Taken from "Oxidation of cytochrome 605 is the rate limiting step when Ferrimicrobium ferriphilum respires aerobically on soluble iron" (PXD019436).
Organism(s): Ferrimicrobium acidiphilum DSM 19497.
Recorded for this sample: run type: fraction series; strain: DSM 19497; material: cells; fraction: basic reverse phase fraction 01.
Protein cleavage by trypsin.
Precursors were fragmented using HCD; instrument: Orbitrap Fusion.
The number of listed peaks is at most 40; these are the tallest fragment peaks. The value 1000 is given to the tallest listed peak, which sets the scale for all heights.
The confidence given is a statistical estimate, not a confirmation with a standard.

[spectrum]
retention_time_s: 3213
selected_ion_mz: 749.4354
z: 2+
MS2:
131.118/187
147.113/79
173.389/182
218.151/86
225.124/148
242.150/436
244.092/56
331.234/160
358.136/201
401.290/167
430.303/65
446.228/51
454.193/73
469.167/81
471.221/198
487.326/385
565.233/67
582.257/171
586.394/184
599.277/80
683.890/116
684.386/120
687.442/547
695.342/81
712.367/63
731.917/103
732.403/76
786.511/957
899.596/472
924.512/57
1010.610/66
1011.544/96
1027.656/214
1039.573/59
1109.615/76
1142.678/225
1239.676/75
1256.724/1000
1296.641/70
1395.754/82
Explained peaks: y1 (147.11) | y2 (218.15) | b2-NH3 (225.12) | b2 (242.15) | int. DQ (244.09) | y3 (331.23) | int. QND (358.14) | y4 (430.30) | b4-NH3 (454.19) | b4 (471.22) | y5 (487.33) | b5-NH3 (582.26) | y6 (586.39) | b5 (599.28) | y13-H2O++ (683.89) | y13-NH3++ (684.39) | y7 (687.44) | b6-NH3 (695.34) | b6 (712.37) | y8 (786.51) | y9 (899.60) | b9 (1011.54) | y10 (1027.66) | y11 (1142.68) | y12 (1256.72)
Peptide: LQNDQIVTVGVLAK
Match confidence: high, 99%
Alternative assignments: n/a
Formula: C66H116N18O21 | Theoretical neutral mass: 1496.8562 Da | Share of listed intensity explained: 82% | Bonds covered: 12 of 13 | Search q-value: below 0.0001 | Protein: Uncharacterized protein (FEAC_00890, A0A0D8FYY8) | Species: Ferrimicrobium acidiphilum | Observed mass: 1496.856 Da | Residues the ladder does not order: L1-Q2